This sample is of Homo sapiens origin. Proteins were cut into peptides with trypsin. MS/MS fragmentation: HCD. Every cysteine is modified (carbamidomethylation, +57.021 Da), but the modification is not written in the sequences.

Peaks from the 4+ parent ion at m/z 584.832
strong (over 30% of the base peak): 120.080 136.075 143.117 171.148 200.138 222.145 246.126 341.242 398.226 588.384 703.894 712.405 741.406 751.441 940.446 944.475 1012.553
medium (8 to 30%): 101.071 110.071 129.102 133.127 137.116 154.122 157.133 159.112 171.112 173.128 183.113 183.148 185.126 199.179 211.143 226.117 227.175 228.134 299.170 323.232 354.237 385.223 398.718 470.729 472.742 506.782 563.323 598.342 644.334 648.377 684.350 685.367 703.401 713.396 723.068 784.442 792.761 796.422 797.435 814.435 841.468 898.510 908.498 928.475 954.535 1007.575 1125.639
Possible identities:
1) GLSVNKNTVQGIINFYTALRK - very strong, 99%
Modifications: none | Share of listed intensity explained: 43% | Bonds covered: 10 of 20 | Protein's organism: Homo sapiens | Observed mass: 2335.299 Da
Peaks accounted for: 101.071 -> imm(Q) | 120.080 -> imm(F) | 129.102 -> y1-H2O | 136.075 -> imm(Y) | 143.117 -> a2 | 171.112 -> b2 | 200.138 -> y3-NH3²⁺ | 299.170 -> int(QGI) | 398.718 -> b8-H2O²⁺ | 506.782 -> y8²⁺ | 563.323 -> y9²⁺ | 588.384 -> y5 | 648.377 -> y11²⁺ | 703.401 -> y12-H2O²⁺ | 703.894 -> y12-NH3²⁺ | 712.405 -> y12²⁺ | 713.396 -> b7 | 751.441 -> y6 | 784.442 -> b15-H2O²⁺ | 796.422 -> b8-H2O | 814.435 -> b8 | 898.510 -> y7 | 1012.553 -> y8 | 1125.639 -> y9